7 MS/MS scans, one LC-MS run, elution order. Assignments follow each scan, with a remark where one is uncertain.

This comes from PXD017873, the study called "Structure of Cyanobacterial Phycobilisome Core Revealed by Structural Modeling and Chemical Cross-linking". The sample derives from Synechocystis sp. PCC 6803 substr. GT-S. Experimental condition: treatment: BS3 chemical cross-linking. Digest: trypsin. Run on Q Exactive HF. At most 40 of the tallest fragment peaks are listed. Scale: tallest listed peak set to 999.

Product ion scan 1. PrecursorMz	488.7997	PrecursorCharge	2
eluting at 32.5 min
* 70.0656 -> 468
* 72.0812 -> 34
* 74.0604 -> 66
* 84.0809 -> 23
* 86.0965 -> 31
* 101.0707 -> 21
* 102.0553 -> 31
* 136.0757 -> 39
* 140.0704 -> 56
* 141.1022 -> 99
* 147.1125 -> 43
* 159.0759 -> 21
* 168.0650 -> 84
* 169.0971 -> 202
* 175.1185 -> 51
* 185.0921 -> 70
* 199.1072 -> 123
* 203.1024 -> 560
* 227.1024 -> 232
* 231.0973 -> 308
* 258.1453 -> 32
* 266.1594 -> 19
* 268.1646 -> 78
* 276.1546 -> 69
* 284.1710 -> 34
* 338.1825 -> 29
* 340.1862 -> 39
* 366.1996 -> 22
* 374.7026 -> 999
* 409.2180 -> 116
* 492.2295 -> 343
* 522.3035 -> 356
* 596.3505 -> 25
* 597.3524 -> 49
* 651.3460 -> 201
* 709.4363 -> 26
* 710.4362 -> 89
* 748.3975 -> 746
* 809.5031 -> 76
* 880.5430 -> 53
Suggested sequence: PAVLAQLHK
Conf.: 60%
Fragment ions:
* 70.0656 -> 468 <imm. P>
* 72.0812 -> 34 <imm. V>
* 74.0604 -> 66 <unassigned>
* 84.0809 -> 23 <imm. K-NH3>
* 86.0965 -> 31 <imm. L/I>
* 101.0707 -> 21 <imm. Q>
* 102.0553 -> 31 <unassigned>
* 136.0757 -> 39 <unassigned>
* 140.0704 -> 56 <unassigned>
* 141.1022 -> 99 <a2+>
* 147.1125 -> 43 <y1+>
* 159.0759 -> 21 <unassigned>
* 168.0650 -> 84 <unassigned>
* 169.0971 -> 202 <b2+>
* 175.1185 -> 51 <unassigned>
* 185.0921 -> 70 <unassigned>
* 199.1072 -> 123 <unassigned>
* 203.1024 -> 560 <unassigned>
* 227.1024 -> 232 <unassigned>
* 231.0973 -> 308 <unassigned>
* 258.1453 -> 32 <unassigned>
* 266.1594 -> 19 <y2-H2O+>
* 268.1646 -> 78 <b3+>
* 276.1546 -> 69 <unassigned>
* 284.1710 -> 34 <y2+>
* 338.1825 -> 29 <unassigned>
* 340.1862 -> 39 <unassigned>
* 366.1996 -> 22 <unassigned>
* 374.7026 -> 999 <unassigned>
* 409.2180 -> 116 <unassigned>
* 492.2295 -> 343 <unassigned>
* 522.3035 -> 356 <unassigned>
* 596.3505 -> 25 <y5+>
* 597.3524 -> 49 <unassigned>
* 651.3460 -> 201 <unassigned>
* 709.4363 -> 26 <y6+>
* 710.4362 -> 89 <unassigned>
* 748.3975 -> 746 <unassigned>
* 809.5031 -> 76 <unassigned>
* 880.5430 -> 53 <unassigned>

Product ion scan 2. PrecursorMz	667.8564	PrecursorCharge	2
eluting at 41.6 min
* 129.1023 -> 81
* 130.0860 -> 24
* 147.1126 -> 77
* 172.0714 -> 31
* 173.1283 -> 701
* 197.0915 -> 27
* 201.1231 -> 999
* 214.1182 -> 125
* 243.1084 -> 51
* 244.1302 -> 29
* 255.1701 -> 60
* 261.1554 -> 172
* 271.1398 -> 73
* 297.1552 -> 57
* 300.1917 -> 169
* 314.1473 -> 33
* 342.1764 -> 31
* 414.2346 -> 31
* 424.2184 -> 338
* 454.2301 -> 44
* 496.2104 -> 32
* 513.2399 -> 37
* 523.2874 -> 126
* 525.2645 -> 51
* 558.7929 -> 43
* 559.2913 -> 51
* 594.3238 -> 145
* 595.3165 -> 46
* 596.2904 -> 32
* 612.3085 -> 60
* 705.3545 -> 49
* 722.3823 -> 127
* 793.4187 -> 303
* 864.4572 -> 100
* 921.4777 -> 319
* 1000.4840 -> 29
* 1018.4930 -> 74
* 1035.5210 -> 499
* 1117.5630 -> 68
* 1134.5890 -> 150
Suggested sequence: SLVNGAAQAVYNK
Conf.: 99%
Fragment ions:
* 129.1023 -> 81 <y1-H2O+>
* 130.0860 -> 24 <y1-NH3+>
* 147.1126 -> 77 <y1+>
* 172.0714 -> 31 <int NG>
* 173.1283 -> 701 <a2+>
* 197.0915 -> 27 <unassigned>
* 201.1231 -> 999 <b2+>
* 214.1182 -> 125 <int VN>
* 243.1084 -> 51 <int NGA>
* 244.1302 -> 29 <y2-NH3+>
* 255.1701 -> 60 <unassigned>
* 261.1554 -> 172 <y2+>
* 271.1398 -> 73 <int VNG>
* 297.1552 -> 57 <unassigned>
* 300.1917 -> 169 <b3+>
* 314.1473 -> 33 <int NGAA>
* 342.1764 -> 31 <int VNGA>
* 414.2346 -> 31 <b4+>
* 424.2184 -> 338 <y3+>
* 454.2301 -> 44 <b5-NH3+>
* 496.2104 -> 32 <unassigned>
* 513.2399 -> 37 <unassigned>
* 523.2874 -> 126 <y4+>
* 525.2645 -> 51 <b6-NH3+>
* 558.7929 -> 43 <unassigned>
* 559.2913 -> 51 <unassigned>
* 594.3238 -> 145 <y5+>
* 595.3165 -> 46 <b7-H2O+>
* 596.2904 -> 32 <unassigned>
* 612.3085 -> 60 <unassigned>
* 705.3545 -> 49 <y6-NH3+>
* 722.3823 -> 127 <y6+>
* 793.4187 -> 303 <y7+>
* 864.4572 -> 100 <y8+>
* 921.4777 -> 319 <y9+>
* 1000.4840 -> 29 <unassigned>
* 1018.4930 -> 74 <y10-NH3+>
* 1035.5210 -> 499 <y10+>
* 1117.5630 -> 68 <y11-NH3+>
* 1134.5890 -> 150 <y11+>

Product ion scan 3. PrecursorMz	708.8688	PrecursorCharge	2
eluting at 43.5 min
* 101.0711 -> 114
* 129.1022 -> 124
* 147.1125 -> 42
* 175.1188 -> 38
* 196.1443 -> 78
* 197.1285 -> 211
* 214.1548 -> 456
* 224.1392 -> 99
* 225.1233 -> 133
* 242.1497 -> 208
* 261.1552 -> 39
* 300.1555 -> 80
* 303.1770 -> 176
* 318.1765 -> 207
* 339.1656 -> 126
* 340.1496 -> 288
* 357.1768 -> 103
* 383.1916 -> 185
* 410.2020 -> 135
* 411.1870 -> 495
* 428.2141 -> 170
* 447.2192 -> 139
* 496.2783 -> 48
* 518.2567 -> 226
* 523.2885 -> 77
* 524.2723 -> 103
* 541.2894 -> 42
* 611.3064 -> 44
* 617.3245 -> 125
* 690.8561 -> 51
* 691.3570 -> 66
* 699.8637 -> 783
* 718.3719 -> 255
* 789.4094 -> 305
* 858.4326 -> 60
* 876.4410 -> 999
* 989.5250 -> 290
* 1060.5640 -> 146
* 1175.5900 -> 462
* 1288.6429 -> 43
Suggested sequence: QLDALSATVAEGNK
Conf.: 99%
Fragment ions:
* 101.0711 -> 114 <a1+>
* 129.1022 -> 124 <y1-H2O+>
* 147.1125 -> 42 <y1+>
* 175.1188 -> 38 <unassigned>
* 196.1443 -> 78 <unassigned>
* 197.1285 -> 211 <unassigned>
* 214.1548 -> 456 <a2+>
* 224.1392 -> 99 <b2-H2O+>
* 225.1233 -> 133 <b2-NH3+>
* 242.1497 -> 208 <b2+>
* 261.1552 -> 39 <y2+>
* 300.1555 -> 80 <int LDA>
* 303.1770 -> 176 <unassigned>
* 318.1765 -> 207 <y3+>
* 339.1656 -> 126 <b3-H2O+>
* 340.1496 -> 288 <b3-NH3+>
* 357.1768 -> 103 <b3+>
* 383.1916 -> 185 <unassigned>
* 410.2020 -> 135 <b4-H2O+>
* 411.1870 -> 495 <b4-NH3+>
* 428.2141 -> 170 <b4+>
* 447.2192 -> 139 <y4+>
* 496.2783 -> 48 <unassigned>
* 518.2567 -> 226 <y5+>
* 523.2885 -> 77 <b5-H2O+>
* 524.2723 -> 103 <b5-NH3+>
* 541.2894 -> 42 <unassigned>
* 611.3064 -> 44 <b6-NH3+>
* 617.3245 -> 125 <y6+>
* 690.8561 -> 51 <unassigned>
* 691.3570 -> 66 <unassigned>
* 699.8637 -> 783 <precursor-H2O++>
* 718.3719 -> 255 <y7+>
* 789.4094 -> 305 <y8+>
* 858.4326 -> 60 <y9-H2O+>
* 876.4410 -> 999 <y9+>
* 989.5250 -> 290 <y10+>
* 1060.5640 -> 146 <y11+>
* 1175.5900 -> 462 <y12+>
* 1288.6429 -> 43 <unassigned>

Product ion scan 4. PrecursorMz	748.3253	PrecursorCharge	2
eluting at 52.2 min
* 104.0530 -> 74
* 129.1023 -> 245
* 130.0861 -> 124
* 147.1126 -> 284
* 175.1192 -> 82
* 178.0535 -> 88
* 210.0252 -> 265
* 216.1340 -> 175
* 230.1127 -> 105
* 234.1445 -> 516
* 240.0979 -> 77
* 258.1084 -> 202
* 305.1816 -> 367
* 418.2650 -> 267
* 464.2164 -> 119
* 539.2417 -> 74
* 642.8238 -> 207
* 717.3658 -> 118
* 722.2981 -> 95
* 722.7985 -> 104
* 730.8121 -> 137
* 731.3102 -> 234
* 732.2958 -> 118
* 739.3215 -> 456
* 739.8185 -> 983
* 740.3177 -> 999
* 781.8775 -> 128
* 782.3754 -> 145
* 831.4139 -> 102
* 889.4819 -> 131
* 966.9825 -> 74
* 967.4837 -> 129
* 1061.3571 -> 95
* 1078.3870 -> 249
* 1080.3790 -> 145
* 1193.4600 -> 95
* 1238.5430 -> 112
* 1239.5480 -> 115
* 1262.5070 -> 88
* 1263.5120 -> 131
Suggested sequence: QEMNQYFDIASK plus a sodium ion in place of a proton (+21.982 Da), site not determined
Conf.: 40%
Fragment ions:
* 104.0530 -> 74 <imm. M>
* 129.1023 -> 245 <y1-H2O+>
* 130.0861 -> 124 <y1-NH3+>
* 147.1126 -> 284 <y1+>
* 175.1192 -> 82 <unassigned>
* 178.0535 -> 88 <unassigned>
* 210.0252 -> 265 <unassigned>
* 216.1340 -> 175 <y2-H2O+>
* 230.1127 -> 105 <a2+>
* 234.1445 -> 516 <y2+>
* 240.0979 -> 77 <b2-H2O+>
* 258.1084 -> 202 <b2+>
* 305.1816 -> 367 <y3+>
* 418.2650 -> 267 <y4+>
* 464.2164 -> 119 <unassigned>
* 539.2417 -> 74 <unassigned>
* 642.8238 -> 207 <unassigned>
* 717.3658 -> 118 <unassigned>
* 722.2981 -> 95 <unassigned>
* 722.7985 -> 104 <unassigned>
* 730.8121 -> 137 <unassigned>
* 731.3102 -> 234 <unassigned>
* 732.2958 -> 118 <unassigned>
* 739.3215 -> 456 <precursor-H2O++>
* 739.8185 -> 983 <precursor-NH3++>
* 740.3177 -> 999 <precursor-NH3++ M+1>
* 781.8775 -> 128 <unassigned>
* 782.3754 -> 145 <unassigned>
* 831.4139 -> 102 <unassigned>
* 889.4819 -> 131 <unassigned>
* 966.9825 -> 74 <unassigned>
* 967.4837 -> 129 <unassigned>
* 1061.3571 -> 95 <b8-NH3+>
* 1078.3870 -> 249 <b8+>
* 1080.3790 -> 145 <unassigned>
* 1193.4600 -> 95 <unassigned>
* 1238.5430 -> 112 <y10+>
* 1239.5480 -> 115 <y10+ M+1>
* 1262.5070 -> 88 <b10+>
* 1263.5120 -> 131 <b10+ M+1>

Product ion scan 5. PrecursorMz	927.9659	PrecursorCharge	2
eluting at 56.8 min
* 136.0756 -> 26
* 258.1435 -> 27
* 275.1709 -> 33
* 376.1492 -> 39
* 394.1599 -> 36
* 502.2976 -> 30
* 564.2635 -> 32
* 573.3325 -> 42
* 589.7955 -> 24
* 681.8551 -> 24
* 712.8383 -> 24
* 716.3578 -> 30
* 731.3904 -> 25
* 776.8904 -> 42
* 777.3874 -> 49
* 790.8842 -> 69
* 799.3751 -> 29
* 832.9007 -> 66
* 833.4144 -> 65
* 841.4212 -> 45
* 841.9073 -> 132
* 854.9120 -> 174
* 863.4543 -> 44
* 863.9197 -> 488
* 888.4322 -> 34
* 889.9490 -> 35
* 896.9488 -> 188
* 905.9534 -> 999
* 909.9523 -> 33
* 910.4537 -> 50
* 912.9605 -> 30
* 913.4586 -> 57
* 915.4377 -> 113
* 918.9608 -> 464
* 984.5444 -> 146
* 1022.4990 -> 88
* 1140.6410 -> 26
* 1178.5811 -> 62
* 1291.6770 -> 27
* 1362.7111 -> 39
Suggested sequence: not identified

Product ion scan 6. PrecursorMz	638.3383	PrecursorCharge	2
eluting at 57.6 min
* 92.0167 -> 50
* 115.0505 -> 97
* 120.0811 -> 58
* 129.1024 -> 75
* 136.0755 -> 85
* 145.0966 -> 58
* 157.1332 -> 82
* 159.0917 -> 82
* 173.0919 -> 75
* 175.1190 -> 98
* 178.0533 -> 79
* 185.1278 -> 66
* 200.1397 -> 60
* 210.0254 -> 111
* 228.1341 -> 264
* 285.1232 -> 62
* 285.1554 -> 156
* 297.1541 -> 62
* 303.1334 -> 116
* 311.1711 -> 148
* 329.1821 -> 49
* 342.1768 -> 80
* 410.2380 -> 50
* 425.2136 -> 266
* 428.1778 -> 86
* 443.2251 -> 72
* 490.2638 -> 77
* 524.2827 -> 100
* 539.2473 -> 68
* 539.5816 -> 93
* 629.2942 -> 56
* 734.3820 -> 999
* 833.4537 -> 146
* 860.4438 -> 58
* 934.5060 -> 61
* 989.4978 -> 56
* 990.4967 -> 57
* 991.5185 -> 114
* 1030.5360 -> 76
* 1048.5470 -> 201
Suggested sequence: [Carbamyl]-ALGGTVPFGQASK
Conf.: 80%
Fragment ions:
* 92.0167 -> 50 <unassigned>
* 115.0505 -> 97 <b1+>
* 120.0811 -> 58 <imm. F>
* 129.1024 -> 75 <y1-H2O+>
* 136.0755 -> 85 <unassigned>
* 145.0966 -> 58 <unassigned>
* 157.1332 -> 82 <unassigned>
* 159.0917 -> 82 <unassigned>
* 173.0919 -> 75 <unassigned>
* 175.1190 -> 98 <unassigned>
* 178.0533 -> 79 <unassigned>
* 185.1278 -> 66 <unassigned>
* 200.1397 -> 60 <a2+>
* 210.0254 -> 111 <unassigned>
* 228.1341 -> 264 <b2+>
* 285.1232 -> 62 <unassigned>
* 285.1554 -> 156 <b3+>
* 297.1541 -> 62 <unassigned>
* 303.1334 -> 116 <unassigned>
* 311.1711 -> 148 <unassigned>
* 329.1821 -> 49 <int LGGT>
* 342.1768 -> 80 <b4+>
* 410.2380 -> 50 <unassigned>
* 425.2136 -> 266 <b5-H2O+>
* 428.1778 -> 86 <unassigned>
* 443.2251 -> 72 <b5+>
* 490.2638 -> 77 <y5+>
* 524.2827 -> 100 <b6-H2O+>
* 539.2473 -> 68 <unassigned>
* 539.5816 -> 93 <unassigned>
* 629.2942 -> 56 <unassigned>
* 734.3820 -> 999 <y7+>
* 833.4537 -> 146 <y8+>
* 860.4438 -> 58 <unassigned>
* 934.5060 -> 61 <y9+>
* 989.4978 -> 56 <unassigned>
* 990.4967 -> 57 <unassigned>
* 991.5185 -> 114 <y10+>
* 1030.5360 -> 76 <y11-H2O+>
* 1048.5470 -> 201 <y11+>

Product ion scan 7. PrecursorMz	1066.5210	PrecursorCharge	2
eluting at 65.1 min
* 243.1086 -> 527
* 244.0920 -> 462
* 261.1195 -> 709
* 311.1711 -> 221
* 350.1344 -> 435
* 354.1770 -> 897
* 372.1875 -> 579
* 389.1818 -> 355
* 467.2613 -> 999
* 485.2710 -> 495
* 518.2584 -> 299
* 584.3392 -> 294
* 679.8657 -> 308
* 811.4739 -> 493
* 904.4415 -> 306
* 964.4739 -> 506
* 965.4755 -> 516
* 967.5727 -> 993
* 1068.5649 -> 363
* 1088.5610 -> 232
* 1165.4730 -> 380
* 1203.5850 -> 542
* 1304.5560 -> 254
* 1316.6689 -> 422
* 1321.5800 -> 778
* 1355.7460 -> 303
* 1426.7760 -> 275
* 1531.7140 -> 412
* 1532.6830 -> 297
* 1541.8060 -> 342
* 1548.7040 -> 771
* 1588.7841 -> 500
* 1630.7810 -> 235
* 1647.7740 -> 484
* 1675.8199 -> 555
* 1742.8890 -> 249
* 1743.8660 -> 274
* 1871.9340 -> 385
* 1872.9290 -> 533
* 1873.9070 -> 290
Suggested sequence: [Carbamyl]-LGGTIVNIRPYQADSNEQN
Conf.: 85%
Fragment ions:
* 243.1086 -> 527 <y2-H2O+>
* 244.0920 -> 462 <y2-NH3+>
* 261.1195 -> 709 <y2+>
* 311.1711 -> 221 <unassigned>
* 350.1344 -> 435 <unassigned>
* 354.1770 -> 897 <b4-H2O+>
* 372.1875 -> 579 <b4+>
* 389.1818 -> 355 <int PYQ>
* 467.2613 -> 999 <b5-H2O+>
* 485.2710 -> 495 <b5+>
* 518.2584 -> 299 <unassigned>
* 584.3392 -> 294 <b6+>
* 679.8657 -> 308 <unassigned>
* 811.4739 -> 493 <b8+>
* 904.4415 -> 306 <unassigned>
* 964.4739 -> 506 <unassigned>
* 965.4755 -> 516 <unassigned>
* 967.5727 -> 993 <b9+>
* 1068.5649 -> 363 <unassigned>
* 1088.5610 -> 232 <unassigned>
* 1165.4730 -> 380 <y10+>
* 1203.5850 -> 542 <unassigned>
* 1304.5560 -> 254 <y11-NH3+>
* 1316.6689 -> 422 <unassigned>
* 1321.5800 -> 778 <y11+>
* 1355.7460 -> 303 <b12+>
* 1426.7760 -> 275 <b13+>
* 1531.7140 -> 412 <unassigned>
* 1532.6830 -> 297 <unassigned>
* 1541.8060 -> 342 <b14+>
* 1548.7040 -> 771 <y13+>
* 1588.7841 -> 500 <unassigned>
* 1630.7810 -> 235 <unassigned>
* 1647.7740 -> 484 <y14+>
* 1675.8199 -> 555 <unassigned>
* 1742.8890 -> 249 <b16+>
* 1743.8660 -> 274 <unassigned>
* 1871.9340 -> 385 <b17+>
* 1872.9290 -> 533 <b17+ M+1>
* 1873.9070 -> 290 <unassigned>